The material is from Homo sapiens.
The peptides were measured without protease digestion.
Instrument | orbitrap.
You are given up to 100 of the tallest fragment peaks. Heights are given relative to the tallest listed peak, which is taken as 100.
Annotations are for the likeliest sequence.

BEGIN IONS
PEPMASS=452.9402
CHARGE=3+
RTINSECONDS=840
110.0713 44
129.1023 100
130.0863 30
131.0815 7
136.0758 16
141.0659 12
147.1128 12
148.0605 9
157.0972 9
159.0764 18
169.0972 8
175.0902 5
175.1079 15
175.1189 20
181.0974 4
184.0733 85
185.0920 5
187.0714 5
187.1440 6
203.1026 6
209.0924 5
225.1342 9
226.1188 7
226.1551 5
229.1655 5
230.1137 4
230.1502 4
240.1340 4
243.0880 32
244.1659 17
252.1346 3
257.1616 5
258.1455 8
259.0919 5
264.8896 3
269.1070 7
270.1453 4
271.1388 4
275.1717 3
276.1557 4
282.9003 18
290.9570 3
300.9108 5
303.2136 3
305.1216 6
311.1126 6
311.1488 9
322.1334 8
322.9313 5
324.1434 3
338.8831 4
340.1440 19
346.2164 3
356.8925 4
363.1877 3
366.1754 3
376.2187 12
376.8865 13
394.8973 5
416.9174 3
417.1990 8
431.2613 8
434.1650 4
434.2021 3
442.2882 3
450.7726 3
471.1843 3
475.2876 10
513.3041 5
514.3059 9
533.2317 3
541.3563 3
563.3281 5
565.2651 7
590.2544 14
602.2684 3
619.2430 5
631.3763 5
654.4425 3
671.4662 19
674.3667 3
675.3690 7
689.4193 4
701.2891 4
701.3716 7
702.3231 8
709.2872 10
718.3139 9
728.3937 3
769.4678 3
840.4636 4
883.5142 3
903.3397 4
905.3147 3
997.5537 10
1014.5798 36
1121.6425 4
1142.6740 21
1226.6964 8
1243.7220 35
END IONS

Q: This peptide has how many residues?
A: 11 residues long.

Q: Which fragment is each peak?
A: {"175.1189": "y1 +R", "303.2136": "y2 +K", "671.4662": "y5 +LVR", "450.7726": "y7^2 +ND", "1014.5798": "y8 +N", "1142.6740": "y9 +K", "1243.7220": "y10 +T", "442.2882": "y3-NH3", "541.3563": "y4-NH3", "654.4425": "y5-NH3", "769.4678": "y6-NH3", "883.5142": "y7-NH3", "997.5537": "y8-NH3", "563.3281": "y9-NH3^2", "1226.6964": "y10-NH3", "187.1440": "a2"}

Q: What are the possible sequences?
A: ITKNNDLVRKR (confident)

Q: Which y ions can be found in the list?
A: y1, y2, y5, y7, y8, y9 and y10.

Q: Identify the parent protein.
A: Tropomodulin-3 (TMOD3, Q9NYL9), residues 335 to 345.

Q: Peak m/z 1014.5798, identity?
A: m/z: 1014.5798 | Ion: y8 | Description: the last 8 residues (NNDLVRKR), charge 1+

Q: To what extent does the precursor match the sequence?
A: Taking 452.9405 as the calculated m/z, the error equals -0.7 ppm.